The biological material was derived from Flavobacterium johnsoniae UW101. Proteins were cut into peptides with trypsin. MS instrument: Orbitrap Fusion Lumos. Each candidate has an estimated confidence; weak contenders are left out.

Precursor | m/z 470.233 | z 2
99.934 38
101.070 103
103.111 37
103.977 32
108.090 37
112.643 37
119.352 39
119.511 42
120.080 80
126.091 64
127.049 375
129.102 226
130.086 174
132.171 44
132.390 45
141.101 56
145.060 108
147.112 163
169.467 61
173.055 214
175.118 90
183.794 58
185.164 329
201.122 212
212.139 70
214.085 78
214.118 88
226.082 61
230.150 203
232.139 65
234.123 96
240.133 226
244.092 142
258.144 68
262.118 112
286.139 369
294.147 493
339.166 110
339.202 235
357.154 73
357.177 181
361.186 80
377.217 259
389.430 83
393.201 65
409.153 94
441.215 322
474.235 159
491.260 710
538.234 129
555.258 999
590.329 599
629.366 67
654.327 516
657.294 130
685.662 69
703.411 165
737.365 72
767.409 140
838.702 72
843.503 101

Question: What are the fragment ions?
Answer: 147.112 -> y1 +K, 294.147 -> y2 +M(ox), 441.215 -> y3 +F, 555.258 -> y4 +N, 654.327 -> y5 +V, 767.409 -> y6 +L, 173.055 -> b2 +GD, 286.139 -> b3 +L, 129.102 -> y1-H2O, 130.086 -> y1-NH3, 230.150 -> y2-CH4SO, 377.217 -> y3-CH4SO, 491.260 -> y4-CH4SO, 538.234 -> y4-NH3, 590.329 -> y5-CH4SO, 703.411 -> y6-CH4SO, 145.060 -> a2, 258.144 -> a3, 361.186 -> internal VNF, 409.153 -> internal NFM(ox), 120.080 -> immonium F

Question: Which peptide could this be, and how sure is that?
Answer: GDLVNFM(ox)K, 0.99

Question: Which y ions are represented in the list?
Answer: y1, y2, y3, y4, y5 and y6.

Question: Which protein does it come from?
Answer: ribonucleoside-diphosphate reductase (Fjoh_4066, A5FCJ5), residues 255 to 262.

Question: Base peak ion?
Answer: Peak at m/z 555.258, assigned y4: the last 4 residues (NFMK), charge 1+.